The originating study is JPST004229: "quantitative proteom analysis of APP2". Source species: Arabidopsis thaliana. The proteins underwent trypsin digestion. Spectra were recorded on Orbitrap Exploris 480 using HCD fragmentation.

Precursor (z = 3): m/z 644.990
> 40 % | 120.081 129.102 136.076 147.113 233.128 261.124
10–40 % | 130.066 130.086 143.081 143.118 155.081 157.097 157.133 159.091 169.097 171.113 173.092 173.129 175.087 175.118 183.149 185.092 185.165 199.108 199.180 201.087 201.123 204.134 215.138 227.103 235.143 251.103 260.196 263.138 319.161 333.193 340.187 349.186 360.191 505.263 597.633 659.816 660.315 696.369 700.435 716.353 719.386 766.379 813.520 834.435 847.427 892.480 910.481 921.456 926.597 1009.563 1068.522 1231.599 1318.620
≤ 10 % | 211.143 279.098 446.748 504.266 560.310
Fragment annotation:
- 147.113: y1 +K
- 260.196: y2 +L
- 504.266: y4 +DE
- 719.386: y6 +SK
- 834.435: y7 +D
- 921.456: y8 +S
- 1068.522: y9 +F
- 1231.599: y10 +Y
- 1318.620: y11 +S
- 659.816: y11(2+)
- 716.353: y12(2+) +L
- 847.427: y14(2+) +YV
- 597.633: y15(3+) +P
- 143.081: b2 +AA
- 129.102: y1-18
- 130.086: y1-17
- 360.191: int PYV
- 560.310: int PYVLS
- 120.081: imm F
- 136.076: imm Y
- 660.315: y11(2+) iso1
Call: AAPYVLSYFSDSKDELK
Confidence: 99%
PTMs: none | Elemental formula: C89H133N19O29 | Organism: Arabidopsis thaliana | Measured neutral mass: 1931.948 Da | Order taken from the database: Y4-V5, S12-K13, D14-E15